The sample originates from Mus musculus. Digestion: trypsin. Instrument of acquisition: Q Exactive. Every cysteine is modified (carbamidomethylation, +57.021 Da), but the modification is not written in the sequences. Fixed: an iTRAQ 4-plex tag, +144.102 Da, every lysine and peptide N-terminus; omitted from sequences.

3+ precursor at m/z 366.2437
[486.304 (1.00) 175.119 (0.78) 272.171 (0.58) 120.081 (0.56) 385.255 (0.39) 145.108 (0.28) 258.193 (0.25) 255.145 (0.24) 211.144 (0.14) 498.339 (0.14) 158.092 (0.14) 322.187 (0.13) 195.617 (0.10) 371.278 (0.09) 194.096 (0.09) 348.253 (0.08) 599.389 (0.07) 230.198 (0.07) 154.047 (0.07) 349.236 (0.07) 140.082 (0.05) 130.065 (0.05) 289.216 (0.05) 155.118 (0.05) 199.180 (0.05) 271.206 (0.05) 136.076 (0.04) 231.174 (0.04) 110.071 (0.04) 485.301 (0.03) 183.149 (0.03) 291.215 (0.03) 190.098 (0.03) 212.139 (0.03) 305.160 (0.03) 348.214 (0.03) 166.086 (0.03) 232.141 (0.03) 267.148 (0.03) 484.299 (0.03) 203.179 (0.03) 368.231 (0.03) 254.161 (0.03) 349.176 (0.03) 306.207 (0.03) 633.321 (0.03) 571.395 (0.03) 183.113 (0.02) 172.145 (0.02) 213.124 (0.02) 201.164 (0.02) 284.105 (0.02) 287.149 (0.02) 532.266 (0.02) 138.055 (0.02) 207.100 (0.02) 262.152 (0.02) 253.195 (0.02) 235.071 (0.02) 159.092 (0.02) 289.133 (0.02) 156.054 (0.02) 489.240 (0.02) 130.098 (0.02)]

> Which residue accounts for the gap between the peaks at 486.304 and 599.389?
Gap: 113.085 | Match: leucine or isoleucine (L/I) | Residue mass: 113.084

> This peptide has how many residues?
Peptide length = 8 residues.

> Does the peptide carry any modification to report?
No, nothing to report.

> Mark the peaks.
y1 +R (175.12), y2 +P (272.17), y3 +I (385.26), y4 +I (498.34), b1 +I (258.19), b2 +I (371.28), b3 +D (486.30), b4 +L (599.39), y1-NH3 (158.09), y2-H2O (254.16), y2-NH3 (255.15), y3-NH3 (368.23), a1 (230.20), a4 (571.40), int IP-CO (183.15), int IP (211.14), tag ion (145.11)

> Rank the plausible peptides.
IIDLIIPR (secure, 99%)

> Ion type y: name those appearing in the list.
y1, y2, y3 and y4.